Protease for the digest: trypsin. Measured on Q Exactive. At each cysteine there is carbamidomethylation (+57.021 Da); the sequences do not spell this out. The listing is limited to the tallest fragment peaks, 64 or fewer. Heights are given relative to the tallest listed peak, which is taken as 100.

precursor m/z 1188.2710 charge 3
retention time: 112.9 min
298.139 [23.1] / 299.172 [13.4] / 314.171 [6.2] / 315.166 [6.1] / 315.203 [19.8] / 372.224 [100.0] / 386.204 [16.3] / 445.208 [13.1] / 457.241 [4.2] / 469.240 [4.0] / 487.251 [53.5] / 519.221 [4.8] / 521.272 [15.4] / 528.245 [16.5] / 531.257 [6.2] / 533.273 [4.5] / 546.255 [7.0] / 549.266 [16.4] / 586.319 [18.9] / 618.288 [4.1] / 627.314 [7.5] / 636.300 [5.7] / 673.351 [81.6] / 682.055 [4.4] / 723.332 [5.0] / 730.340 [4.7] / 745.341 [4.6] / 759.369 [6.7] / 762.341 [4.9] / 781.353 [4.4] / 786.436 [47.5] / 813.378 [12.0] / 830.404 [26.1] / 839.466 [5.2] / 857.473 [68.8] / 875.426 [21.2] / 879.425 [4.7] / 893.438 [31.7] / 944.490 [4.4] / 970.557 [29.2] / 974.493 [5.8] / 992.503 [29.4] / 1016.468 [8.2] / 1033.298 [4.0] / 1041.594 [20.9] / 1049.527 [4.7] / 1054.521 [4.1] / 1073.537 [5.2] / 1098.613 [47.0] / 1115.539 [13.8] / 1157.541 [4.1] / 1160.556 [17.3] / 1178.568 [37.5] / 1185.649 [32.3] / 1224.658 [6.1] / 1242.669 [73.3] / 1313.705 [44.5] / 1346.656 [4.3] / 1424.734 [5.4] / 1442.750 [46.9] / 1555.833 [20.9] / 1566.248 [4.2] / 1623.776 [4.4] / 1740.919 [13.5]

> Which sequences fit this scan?
AYGSGLSSGIVGEPAEFTVNALEAGSGALALSVDGPAK
Certainty: 0.99
Alternatives: n/a

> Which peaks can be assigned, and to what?
y(4) 372.22, y(7) 673.35, y(14) 1242.67, y(9) 857.47, y(5) 487.25, y(8) 786.44, y(12) 1098.61, y(16) 1442.75, y(15) 1313.71, b(13) 1178.57, y(13) 1185.65, b(10) 893.44, b(11) 992.50, y(10) 970.56, int(EPA) 298.14, b(10)-H2O 875.43, y(11) 1041.59, y(17) 1555.83, y(3) 315.20, y(6) 586.32, b(13)-H2O 1160.56, b(6) 549.27, int(TVNA) 386.20, a(6) 521.27, y(19) 1740.92, int(NAL) 299.17, int(PAEF) 445.21, int(PAEFT) 546.26, int(ALE) 314.17, b(6)-H2O 531.26, y(14)-H2O 1224.66, int(TVN) 315.17, b(11)-H2O 974.49, b(7) 636.30, y(16)-H2O 1424.73, y(9)-H2O 839.47, b(8) 723.33, b(9)-H2O 762.34, b(12) 1049.53, b(15) 1346.66, b(7)-H2O 618.29, y(5)-H2O 469.24

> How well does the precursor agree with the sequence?
+2.0 ppm, based on a calculated m/z of 1188.2686.